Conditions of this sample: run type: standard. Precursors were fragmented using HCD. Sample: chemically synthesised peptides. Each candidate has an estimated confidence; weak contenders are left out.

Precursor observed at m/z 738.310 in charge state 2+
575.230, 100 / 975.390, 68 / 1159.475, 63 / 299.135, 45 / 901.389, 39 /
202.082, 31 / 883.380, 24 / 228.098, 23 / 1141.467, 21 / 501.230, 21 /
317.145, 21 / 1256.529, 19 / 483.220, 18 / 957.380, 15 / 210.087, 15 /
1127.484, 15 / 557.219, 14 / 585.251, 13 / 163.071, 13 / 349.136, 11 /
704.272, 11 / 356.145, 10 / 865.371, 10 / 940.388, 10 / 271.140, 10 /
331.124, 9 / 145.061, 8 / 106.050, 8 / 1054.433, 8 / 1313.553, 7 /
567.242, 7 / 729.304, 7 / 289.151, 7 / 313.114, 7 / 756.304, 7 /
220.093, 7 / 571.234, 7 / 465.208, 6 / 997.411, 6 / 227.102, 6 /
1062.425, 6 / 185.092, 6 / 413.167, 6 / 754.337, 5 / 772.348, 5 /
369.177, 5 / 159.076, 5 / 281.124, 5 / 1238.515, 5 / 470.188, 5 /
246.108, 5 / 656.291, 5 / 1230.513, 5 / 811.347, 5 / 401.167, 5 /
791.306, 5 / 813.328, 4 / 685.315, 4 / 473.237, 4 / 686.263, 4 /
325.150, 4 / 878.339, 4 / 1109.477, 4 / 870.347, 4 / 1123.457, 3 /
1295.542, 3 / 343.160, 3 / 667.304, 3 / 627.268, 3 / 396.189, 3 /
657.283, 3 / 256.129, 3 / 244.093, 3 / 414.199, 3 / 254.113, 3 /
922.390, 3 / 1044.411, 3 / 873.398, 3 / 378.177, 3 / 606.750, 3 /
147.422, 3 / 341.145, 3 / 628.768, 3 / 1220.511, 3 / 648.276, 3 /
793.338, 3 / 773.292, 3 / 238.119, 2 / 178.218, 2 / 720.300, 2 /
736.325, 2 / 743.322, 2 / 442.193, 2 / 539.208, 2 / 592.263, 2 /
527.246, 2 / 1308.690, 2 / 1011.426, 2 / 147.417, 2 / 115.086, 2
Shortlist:
* ASSAPSPSSEPEEGGS (99%)
Calculated monoisotopic mass: 1474.6060 Da
Order not fixed by the main ion series: A1-S2, P11-E12
Peak labels: y1 at 106.050; y2-H2O at 145.061; b2 at 159.076; y2 at 163.071; int PS at 185.092; y3-H2O at 202.082; y3 at 220.093; int EP at 227.102; b3-H2O at 228.098; int SAP-H2O at 238.119; int EGG at 244.093; b3 at 246.108; int SAP at 256.129; a4 at 289.151; b4-H2O at 299.135; b4 at 317.145; y4-H2O at 331.124; int SSAP at 343.160; y4 at 349.136; int EPE at 356.145; int PSPS at 369.177; b5-H2O at 396.189; int PSSE at 401.167; int PEEG at 413.167; b5 at 414.199; int PEEGG at 470.188; a6 at 473.237; b6-H2O at 483.220; b6 at 501.230; y6-H2O at 557.219; y6 at 575.230; int PSPSSE at 585.251; b8-H2O at 667.304; b8 at 685.315; y7-H2O at 686.263; y7 at 704.272; precursor-H2O++ at 729.304; b9-H2O at 754.337; b9 at 772.348; y8-H2O at 773.292; y8 at 791.306; a10 at 873.398; y9 at 878.339; b10-H2O at 883.380; b10 at 901.389; y10-H2O at 957.380; y10 at 975.390; y11-H2O at 1044.411; y11 at 1062.425; b12-H2O at 1109.477; b12 at 1127.484; y12-H2O at 1141.467; y12 at 1159.475; y13 at 1230.513; b13-H2O at 1238.515; b13 at 1256.529; b14-H2O at 1295.542; b14 at 1313.553